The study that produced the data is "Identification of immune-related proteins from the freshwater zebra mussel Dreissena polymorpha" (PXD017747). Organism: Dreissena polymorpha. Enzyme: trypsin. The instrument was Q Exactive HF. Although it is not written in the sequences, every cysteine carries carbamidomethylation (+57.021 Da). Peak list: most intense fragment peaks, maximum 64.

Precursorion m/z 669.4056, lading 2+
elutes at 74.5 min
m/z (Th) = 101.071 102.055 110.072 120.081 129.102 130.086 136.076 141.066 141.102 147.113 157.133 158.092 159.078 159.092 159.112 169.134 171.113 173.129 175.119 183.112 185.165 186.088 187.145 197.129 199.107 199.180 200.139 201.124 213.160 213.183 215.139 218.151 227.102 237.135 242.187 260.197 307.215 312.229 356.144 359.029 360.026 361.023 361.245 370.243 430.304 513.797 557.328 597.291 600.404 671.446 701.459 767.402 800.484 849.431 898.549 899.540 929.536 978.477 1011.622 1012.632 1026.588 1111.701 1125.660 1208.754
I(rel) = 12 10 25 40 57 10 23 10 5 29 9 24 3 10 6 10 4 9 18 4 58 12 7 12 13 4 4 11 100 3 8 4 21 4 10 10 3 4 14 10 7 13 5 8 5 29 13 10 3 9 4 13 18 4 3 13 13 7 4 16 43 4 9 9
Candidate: IVVPEEAGLAVLK
ID confidence: tentative
Other contenders: LVVPEEAGLAVLK, tentative
The I/L forms fit the peaks equally well.
Peaks accounted for for the first candidate:
* 213.160 = b2
* 185.165 = a2
* 129.102 = y1-H2O
* 1026.588 = y10
* 147.113 = y1
* 513.797 = y10++
* 800.484 = y8
* 356.144 = internal PEE
* 929.536 = y9
* 102.055 = imm E
* 130.086 = y1-NH3
* 242.187 = y2-H2O
* 260.197 = y2
* 597.291 = internal PEEAGL
* 1125.660 = y11
* 671.446 = y7
* 430.304 = y4
* 312.229 = b3
* 600.404 = y6